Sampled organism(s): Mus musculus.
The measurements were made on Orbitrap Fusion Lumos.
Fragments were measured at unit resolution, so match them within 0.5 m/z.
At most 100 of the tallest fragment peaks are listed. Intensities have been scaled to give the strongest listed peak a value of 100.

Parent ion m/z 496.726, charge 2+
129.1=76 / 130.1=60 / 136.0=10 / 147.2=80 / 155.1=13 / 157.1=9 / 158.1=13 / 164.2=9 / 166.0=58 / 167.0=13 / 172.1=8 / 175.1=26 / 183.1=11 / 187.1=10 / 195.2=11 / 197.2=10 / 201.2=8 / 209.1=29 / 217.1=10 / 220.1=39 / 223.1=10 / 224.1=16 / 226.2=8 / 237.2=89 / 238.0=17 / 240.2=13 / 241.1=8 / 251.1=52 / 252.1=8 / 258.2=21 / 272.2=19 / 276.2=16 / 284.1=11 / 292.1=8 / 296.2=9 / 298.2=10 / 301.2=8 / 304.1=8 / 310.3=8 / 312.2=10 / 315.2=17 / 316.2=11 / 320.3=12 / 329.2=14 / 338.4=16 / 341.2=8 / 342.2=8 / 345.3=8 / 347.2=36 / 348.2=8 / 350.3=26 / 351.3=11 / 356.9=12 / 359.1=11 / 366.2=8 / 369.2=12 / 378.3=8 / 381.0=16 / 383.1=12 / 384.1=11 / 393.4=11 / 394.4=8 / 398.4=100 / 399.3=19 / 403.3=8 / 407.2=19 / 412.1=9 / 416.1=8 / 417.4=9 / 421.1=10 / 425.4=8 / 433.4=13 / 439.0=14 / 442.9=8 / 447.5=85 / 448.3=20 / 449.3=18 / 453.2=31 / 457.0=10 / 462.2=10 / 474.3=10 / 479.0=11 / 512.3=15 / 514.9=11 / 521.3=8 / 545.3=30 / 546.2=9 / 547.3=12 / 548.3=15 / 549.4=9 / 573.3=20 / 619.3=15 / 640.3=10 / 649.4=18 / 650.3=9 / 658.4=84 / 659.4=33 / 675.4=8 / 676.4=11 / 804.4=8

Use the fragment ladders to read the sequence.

Charge 2+ and m/z 496.726 put the neutral mass of the precursor at 991.437 Da.

We read the y series from the C-terminus, starting from water plus a proton (19.018):
y1 147.2: +128.2 = K/Q
y2 276.2: +129.0 = E
y3 347.2: +71.0 = A
y4 462.2: +115.0 = D
MH+ exceeds the last y ion by 530.2, corresponding to a stretch of undetermined residues

The b-ion series, read from the N-terminus, with a start of 1.007 (one proton):
b2 237.2: +236.2 = maybe H + V; order not shown
b3 350.3: +113.1 = L/I

Joining the ladders at b 350.3 and y 462.2: 181.0 = a stretch of undetermined residues

Partial sequence: [gap 236.2]L[gap 181.0]DAE(K/Q). Read L as L or I.

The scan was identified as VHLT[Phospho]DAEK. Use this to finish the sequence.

Gap 236.2 -> VH (236.127)
Gap 181.0 -> T[Phospho] (181.014)
The whole peptide comes to 991.438 Da, against 991.437 measured.

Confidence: firm, 99%
Assignments: 398.4 y(7)-H3PO4++, 237.2 b(2)+, 658.4 y(6)-H3PO4+, 147.2 y(1)+, 129.1 y(1)-H2O+, 347.2 y(3)+, 659.4 y(6)-H3PO4+ 13C, 545.3 y(5)-H3PO4+, 209.1 a(2)+, 350.3 b(3)+, 276.2 y(2)+, 548.3 b(5)-H3PO4+, 619.3 b(6)-H3PO4+, 433.4 b(4)-H3PO4+, 462.2 y(4)+, 546.2 y(5)-H3PO4+ 13C